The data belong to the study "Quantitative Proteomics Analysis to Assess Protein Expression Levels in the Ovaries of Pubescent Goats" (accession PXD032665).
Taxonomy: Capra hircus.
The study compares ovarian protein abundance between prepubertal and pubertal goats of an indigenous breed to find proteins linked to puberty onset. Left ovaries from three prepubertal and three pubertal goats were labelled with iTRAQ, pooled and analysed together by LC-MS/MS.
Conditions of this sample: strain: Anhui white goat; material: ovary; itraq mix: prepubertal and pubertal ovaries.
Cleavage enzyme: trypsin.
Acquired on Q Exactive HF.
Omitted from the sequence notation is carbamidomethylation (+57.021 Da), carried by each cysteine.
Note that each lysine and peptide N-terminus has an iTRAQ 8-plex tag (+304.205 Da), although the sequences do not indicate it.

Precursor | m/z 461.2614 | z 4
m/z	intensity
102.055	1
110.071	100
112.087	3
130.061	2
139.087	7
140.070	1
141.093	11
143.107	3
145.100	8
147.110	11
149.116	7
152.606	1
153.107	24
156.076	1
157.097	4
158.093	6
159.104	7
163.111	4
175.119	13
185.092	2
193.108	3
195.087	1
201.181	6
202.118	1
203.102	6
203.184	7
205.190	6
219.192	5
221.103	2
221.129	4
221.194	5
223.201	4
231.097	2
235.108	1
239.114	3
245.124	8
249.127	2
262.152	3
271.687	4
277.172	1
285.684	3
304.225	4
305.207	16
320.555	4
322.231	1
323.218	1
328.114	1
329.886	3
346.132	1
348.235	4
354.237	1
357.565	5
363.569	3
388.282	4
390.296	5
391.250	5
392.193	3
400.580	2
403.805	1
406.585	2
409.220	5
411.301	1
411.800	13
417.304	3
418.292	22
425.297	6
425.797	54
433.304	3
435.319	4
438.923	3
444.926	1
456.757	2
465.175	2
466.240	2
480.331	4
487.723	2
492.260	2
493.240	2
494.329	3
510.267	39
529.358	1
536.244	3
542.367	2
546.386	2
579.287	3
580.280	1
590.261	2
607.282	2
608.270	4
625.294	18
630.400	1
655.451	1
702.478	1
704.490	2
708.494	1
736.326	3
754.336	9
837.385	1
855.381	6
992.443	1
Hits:
* LKHTEN[Deamidated]TFSR (very high, 99%)
Intensity explained: 57%
Bonds covered: 9 of 9
Residues whose order the peaks leave open: none
Annotated peaks:
- y1+, 175.119
- y2+, 262.152
- y3+, 409.220
- y4+, 510.267
- y5+, 625.294
- y6+, 754.336
- y7+, 855.381
- y8+, 992.443
- b1+, 418.292
- b2++, 425.797
- b3++, 494.329
- b3+++, 329.886
- b4+++, 363.569
- b5+++, 406.585
- b6+++, 444.926
- y1-NH3+, 158.093
- y2-NH3+, 245.124
- y3-NH3+, 392.193
- y4-H2O+, 492.260
- y4-NH3+, 493.240
- y5-H2O+, 607.282
- y5-NH3+, 608.270
- y6-H2O+, 736.326
- y7-H2O+, 837.385
- y8-H2O++, 487.723
- a1+, 390.296
- prec-H2O++++, 456.757
- internal-TE-CO, 203.102
- internal-HT-H2O, 221.103
- internal-TE, 231.097
- internal-FS, 235.108
- internal-HT, 239.114
- imm. E, 102.055
- imm. H, 110.071
- imm. R-NH3, 112.087